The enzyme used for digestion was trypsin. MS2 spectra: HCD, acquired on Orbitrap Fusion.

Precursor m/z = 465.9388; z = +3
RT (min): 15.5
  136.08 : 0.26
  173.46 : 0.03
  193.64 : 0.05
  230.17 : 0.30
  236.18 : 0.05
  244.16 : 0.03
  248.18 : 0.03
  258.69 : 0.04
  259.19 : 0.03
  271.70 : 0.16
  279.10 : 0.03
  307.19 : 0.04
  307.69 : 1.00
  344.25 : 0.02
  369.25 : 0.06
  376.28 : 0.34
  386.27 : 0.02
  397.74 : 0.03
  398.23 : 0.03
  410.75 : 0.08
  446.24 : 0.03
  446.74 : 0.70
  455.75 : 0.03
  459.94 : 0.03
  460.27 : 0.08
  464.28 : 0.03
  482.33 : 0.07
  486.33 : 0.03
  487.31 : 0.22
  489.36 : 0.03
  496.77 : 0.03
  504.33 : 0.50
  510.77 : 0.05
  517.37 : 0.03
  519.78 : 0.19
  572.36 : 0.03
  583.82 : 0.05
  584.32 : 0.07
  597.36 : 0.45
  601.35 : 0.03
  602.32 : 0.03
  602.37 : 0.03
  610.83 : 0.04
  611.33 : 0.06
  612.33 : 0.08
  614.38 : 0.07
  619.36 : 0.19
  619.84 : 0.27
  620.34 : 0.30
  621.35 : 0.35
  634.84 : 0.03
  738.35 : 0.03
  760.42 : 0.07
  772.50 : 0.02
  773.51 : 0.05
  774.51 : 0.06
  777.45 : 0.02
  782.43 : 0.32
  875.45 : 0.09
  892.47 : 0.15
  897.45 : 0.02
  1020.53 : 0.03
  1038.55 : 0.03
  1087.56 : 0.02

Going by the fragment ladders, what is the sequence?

At charge 3+, a precursor m/z of 465.9388 gives a neutral mass of 1394.795 Da.

For the y series, read from the C-terminus and start from water plus a proton (19.018):
y1 376.28: +357.26 = K(+229.16)
y2 504.33: +128.05 = Q
y4 782.43: +278.10 = possibly D + Y, or F + M
y5 897.45: +115.02 = D
Step from the last y ion to MH+: 498.35 = possibly L/I + R, after taking off the terminal +229.16

The b ladder begins at 1.007 (a proton) and is read from the N-terminus:
b1 386.27: +385.26 = R with the terminal +229.16
b3 614.38: +228.11 = possibly D + L/I, or E + V, or M + P
b4 777.45: +163.07 = Y
b5 892.47: +115.02 = D
b6 1020.53: +128.06 = Q
The gap from the last b ion to the whole peptide (MH+, less water) is 357.26, which corresponds to K(+229.16)

Given the precursor mass, the b ion at 386.27 and the y ion at 897.45 break bonds that are 113.09 apart: L/I

The matched peptide reads [TMT6plex]-RLDYDQK[TMT6plex] and has a calculated mass of 1394.792 Da. The masses do not tell L from I, so that choice is not read from the ladders.

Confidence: 99%
Fragment assignments:
307.69,b3 2+
446.74,b5 2+
504.33,y2
597.36,b3-NH3
376.28,y1
782.43,y4
230.17,intact tag
136.08,imm Y
487.31,y2-NH3
892.47,b5
875.45,b5-NH3
460.27,parent-NH3 3+
760.42,b4-NH3
482.33,b2-NH3
614.38,b3
510.77,b6 2+
193.64,b1 2+
486.33,y2-H2O
244.16,y2-NH3 2+
459.94,parent-H2O 3+
1020.53,b6
496.77,y6-H2O 2+
279.10,DY internal
601.35,y3-H2O
777.45,b4
386.27,b1
897.45,y5